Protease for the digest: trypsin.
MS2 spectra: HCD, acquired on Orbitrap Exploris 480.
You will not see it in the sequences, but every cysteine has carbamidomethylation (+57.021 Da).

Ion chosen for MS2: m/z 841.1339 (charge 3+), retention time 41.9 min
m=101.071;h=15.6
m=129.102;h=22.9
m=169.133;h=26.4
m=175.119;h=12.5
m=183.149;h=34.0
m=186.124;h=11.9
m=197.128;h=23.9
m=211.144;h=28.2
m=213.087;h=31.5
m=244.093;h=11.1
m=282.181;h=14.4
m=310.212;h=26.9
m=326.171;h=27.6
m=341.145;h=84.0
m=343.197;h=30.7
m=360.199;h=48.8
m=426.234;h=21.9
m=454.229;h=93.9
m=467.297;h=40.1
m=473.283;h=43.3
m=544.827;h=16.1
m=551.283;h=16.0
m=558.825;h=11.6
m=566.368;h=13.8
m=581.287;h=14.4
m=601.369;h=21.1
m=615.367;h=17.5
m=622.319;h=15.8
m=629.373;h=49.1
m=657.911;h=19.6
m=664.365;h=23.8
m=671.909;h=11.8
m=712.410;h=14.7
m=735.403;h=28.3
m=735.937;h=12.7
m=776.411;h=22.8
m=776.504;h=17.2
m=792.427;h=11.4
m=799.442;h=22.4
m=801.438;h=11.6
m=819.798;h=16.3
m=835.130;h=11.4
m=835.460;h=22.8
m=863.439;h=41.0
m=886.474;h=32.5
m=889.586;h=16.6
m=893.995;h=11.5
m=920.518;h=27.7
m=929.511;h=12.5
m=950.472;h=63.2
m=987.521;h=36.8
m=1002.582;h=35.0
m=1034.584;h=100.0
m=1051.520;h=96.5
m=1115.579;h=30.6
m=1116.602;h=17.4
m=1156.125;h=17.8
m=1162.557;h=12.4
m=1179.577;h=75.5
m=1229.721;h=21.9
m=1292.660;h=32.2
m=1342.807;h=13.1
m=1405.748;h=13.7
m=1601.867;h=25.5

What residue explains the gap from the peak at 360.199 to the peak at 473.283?
The gap is 113.084, which matches leucine or isoleucine (L/I), residue mass 113.084.

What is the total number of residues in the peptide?
The peptide is 25 residues long.

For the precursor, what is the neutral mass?
By the relation M = (m/z − 1.00728) × 3, M is 2520.380 Da.

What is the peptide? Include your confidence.
LPDQPLAGKPVLIQTSSM(ox)GVIGGAR (confidence 0.98)

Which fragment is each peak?
101.071 [imm. Q], 169.133 [int. PV-CO], 175.119 [y1], 183.149 [a2], 186.124 [int. GK], 197.128 [int. PV], 211.144 [b2], 213.087 [int. PD], 244.093 [int. DQ], 282.181 [int. PLA], 310.212 [int. PVL], 326.171 [b3], 341.145 [int. PDQ], 343.197 [int. IQT], 360.199 [y4], 426.234 [a4], 454.229 [b4], 467.297 [int. PLAGK], 473.283 [y5], 551.283 [b5], 558.825 [b11²⁺], 581.287 [y12-H2O²⁺], 615.367 [b12²⁺], 622.319 [int. PDQPLA], 629.373 [y7], 664.365 [b6], 671.909 [b13²⁺], 712.410 [y8-CH4SO], 735.403 [b7], 735.937 [b14²⁺], 776.411 [y8], 792.427 [b8], 799.442 [y9-CH4SO], 801.438 [y16²⁺], 819.798 [precursor-CH4SO³⁺], 835.130 [precursor-H2O³⁺], 835.460 [precursor-NH3³⁺], 863.439 [y9], 886.474 [y10-CH4SO], 893.995 [y18²⁺], 920.518 [b9], 929.511 [y19²⁺], 950.472 [y10], 987.521 [y11-CH4SO], 1002.582 [y21-CH4SO²⁺], 1034.584 [y21²⁺], 1051.520 [y11], 1115.579 [y12-CH4SO], 1156.125 [y23²⁺], 1162.557 [y12-NH3], 1179.577 [y12], 1229.721 [b12], 1292.660 [y13], 1342.807 [b13], 1405.748 [y14], 1601.867 [y16]

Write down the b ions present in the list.
b2, b3, b4, b5, b6, b7, b8, b9, b11, b12, b13 and b14.

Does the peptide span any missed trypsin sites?
Zero missed sites.

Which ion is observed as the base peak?
The peak at m/z 1034.584 comes from y21²⁺, that is, the last 21 residues (PLAGKPVLIQTSSMGVIGGAR), charge 2+.